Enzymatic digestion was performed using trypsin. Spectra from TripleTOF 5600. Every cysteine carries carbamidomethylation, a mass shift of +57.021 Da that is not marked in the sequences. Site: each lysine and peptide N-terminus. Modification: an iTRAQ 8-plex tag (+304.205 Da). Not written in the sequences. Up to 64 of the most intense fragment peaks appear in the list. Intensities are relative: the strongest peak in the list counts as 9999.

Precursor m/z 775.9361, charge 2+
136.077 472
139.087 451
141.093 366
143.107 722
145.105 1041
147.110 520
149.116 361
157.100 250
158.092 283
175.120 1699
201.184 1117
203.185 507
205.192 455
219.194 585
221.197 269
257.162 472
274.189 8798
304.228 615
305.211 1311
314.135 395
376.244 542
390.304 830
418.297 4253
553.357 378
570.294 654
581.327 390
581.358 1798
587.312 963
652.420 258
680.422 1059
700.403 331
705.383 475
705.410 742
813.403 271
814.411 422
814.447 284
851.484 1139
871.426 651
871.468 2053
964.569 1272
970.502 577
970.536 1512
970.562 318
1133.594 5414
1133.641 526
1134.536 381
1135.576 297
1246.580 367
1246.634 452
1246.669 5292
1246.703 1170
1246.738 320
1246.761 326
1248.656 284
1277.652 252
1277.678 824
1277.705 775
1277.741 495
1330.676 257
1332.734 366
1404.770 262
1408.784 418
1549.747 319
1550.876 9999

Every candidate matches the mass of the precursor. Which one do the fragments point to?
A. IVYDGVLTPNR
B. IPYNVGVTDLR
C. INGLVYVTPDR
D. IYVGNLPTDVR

D: IYVGNLPTDVR.

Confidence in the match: 90%
Peak identities:
ion	m/z
imm. Y	136.077
y1-NH3	158.092
y1	175.120
y2-NH3	257.162
y2	274.189
intact tag	305.211
PTD internal	314.135
a1	390.304
b1	418.297
a2	553.357
y5-NH3	570.294
b2	581.358
y5	587.312
b3	680.422
y6	700.403
y7	814.447
b5	851.484
y8	871.468
b6	964.569
y9	970.536
y10	1133.594
b9	1277.705
parent	1550.876